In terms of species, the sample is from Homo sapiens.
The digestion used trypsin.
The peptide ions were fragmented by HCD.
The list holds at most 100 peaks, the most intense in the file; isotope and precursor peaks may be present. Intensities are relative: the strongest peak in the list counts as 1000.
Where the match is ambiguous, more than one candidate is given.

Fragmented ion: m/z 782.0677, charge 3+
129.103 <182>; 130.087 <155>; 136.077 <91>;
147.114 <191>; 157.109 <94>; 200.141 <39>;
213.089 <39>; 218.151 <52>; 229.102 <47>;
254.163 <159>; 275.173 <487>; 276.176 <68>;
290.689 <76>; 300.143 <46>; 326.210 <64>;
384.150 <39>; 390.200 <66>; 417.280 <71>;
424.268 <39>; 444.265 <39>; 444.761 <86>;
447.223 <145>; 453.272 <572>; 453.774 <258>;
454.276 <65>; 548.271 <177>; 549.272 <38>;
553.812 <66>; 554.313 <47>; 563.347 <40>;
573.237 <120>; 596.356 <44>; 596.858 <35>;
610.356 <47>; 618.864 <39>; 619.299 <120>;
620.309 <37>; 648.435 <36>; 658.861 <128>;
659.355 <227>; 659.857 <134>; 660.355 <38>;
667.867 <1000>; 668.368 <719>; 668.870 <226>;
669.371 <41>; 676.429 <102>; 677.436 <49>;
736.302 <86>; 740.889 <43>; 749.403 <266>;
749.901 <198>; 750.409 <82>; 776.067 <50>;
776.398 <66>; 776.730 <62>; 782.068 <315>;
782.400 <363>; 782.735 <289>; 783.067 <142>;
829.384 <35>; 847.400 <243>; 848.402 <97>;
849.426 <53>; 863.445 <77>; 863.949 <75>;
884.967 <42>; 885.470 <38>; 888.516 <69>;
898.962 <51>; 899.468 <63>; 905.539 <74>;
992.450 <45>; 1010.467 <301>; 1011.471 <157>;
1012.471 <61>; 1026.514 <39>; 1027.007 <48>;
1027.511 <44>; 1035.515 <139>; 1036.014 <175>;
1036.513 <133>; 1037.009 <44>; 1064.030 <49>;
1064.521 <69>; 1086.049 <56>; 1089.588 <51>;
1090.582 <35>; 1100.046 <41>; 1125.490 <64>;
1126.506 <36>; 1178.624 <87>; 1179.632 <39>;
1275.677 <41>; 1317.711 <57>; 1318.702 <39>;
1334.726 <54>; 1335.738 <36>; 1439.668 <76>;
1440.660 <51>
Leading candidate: RPGLRLPDSNIDYPMATGDGAK
Est. probability: 0.99
Runners-up: none found
Elemental formula: C100H162N30O33S
Theoretical neutral mass: 2343.1641 Da
Mass error: +7.3 ppm
Intensity explained: 88%
Taxon: Homo sapiens
Neutral mass: 2343.181 Da
Stretches of unproven order: R1-P2, G3-L4, L6-D8, S9-N10, P14-M15
Identified fragments:
y1-H2O: 129.103
y1-NH3: 130.087
imm(Y): 136.077
y1: 147.114
y2-H2O: 200.141
PD internal: 213.089
y2: 218.151
PM internal: 229.102
b2: 254.163
y3: 275.173
y3 isotope: 276.176
b5²⁺: 290.689
y4: 390.200
b4: 424.268
b8-H2O²⁺: 444.265
b8-NH3²⁺: 444.761
y5: 447.223
b8²⁺: 453.272
b8²⁺ isotope: 453.774
b8²⁺ 2nd isotope: 454.276
y6: 548.271
y6 isotope: 549.272
b10²⁺: 553.812
b10²⁺ isotope: 554.313
b5-NH3: 563.347
PMATGD internal: 573.237
b11²⁺: 610.356
b12-H2O²⁺: 658.861
b12-NH3²⁺: 659.355
b12-NH3²⁺ isotope: 659.857
b12-NH3²⁺ 2nd isotope: 660.355
b12²⁺: 667.867
b12²⁺ isotope: 668.368
b12²⁺ 2nd isotope: 668.870
b12²⁺ 3rd isotope: 669.371
b6-NH3: 676.429
b6-NH3 isotope: 677.436
b13-NH3²⁺: 740.889
b13²⁺: 749.403
b13²⁺ isotope: 749.901
b13²⁺ 2nd isotope: 750.409
p-H2O³⁺: 776.067
p-H2O³⁺ isotope: 776.398
p-H2O³⁺ 2nd isotope: 776.730
p³⁺: 782.068
p³⁺ isotope: 782.400
p³⁺ 2nd isotope: 782.735
p³⁺ 3rd isotope: 783.067
y9-H2O: 829.384
y9: 847.400
y9 isotope: 848.402
b15²⁺: 863.445
b15²⁺ isotope: 863.949
b8-NH3: 888.516
b16²⁺: 898.962
b16²⁺ isotope: 899.468
b8: 905.539
y10-H2O: 992.450
y10: 1010.467
y10 isotope: 1011.471
y10 2nd isotope: 1012.471
b19-H2O²⁺: 1026.514
b19²⁺: 1035.515
b19²⁺ isotope: 1036.014
b19²⁺ 2nd isotope: 1036.513
b19²⁺ 3rd isotope: 1037.009
b20²⁺: 1064.030
b10-NH3: 1089.588
b10-NH3 isotope: 1090.582
y11: 1125.490
b12-NH3: 1317.711
b12: 1334.726
b12 isotope: 1335.738
y14: 1439.668
y14 isotope: 1440.660